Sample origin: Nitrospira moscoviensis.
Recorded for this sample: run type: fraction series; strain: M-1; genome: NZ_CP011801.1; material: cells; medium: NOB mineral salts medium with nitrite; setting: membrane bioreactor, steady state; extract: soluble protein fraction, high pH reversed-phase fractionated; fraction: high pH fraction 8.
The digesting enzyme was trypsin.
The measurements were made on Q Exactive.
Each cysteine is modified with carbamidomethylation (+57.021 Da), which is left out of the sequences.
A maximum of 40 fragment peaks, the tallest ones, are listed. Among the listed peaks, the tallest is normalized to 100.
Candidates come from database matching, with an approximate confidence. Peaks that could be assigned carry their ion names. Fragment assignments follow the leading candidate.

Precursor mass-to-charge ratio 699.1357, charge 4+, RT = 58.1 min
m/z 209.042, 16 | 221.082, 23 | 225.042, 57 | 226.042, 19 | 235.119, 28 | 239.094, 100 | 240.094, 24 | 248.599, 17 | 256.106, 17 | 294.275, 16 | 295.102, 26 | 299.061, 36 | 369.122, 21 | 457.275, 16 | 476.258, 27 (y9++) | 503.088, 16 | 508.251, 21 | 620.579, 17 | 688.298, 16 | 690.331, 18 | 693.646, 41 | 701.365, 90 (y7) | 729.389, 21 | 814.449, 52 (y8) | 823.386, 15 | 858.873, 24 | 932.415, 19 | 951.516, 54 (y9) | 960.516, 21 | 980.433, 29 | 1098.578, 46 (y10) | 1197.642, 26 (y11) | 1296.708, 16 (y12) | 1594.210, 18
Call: AIKPSSPGHPLNQAVVVFHLGGNVAQR
Est. probability: 60%
Observed mass: 2792.514 Da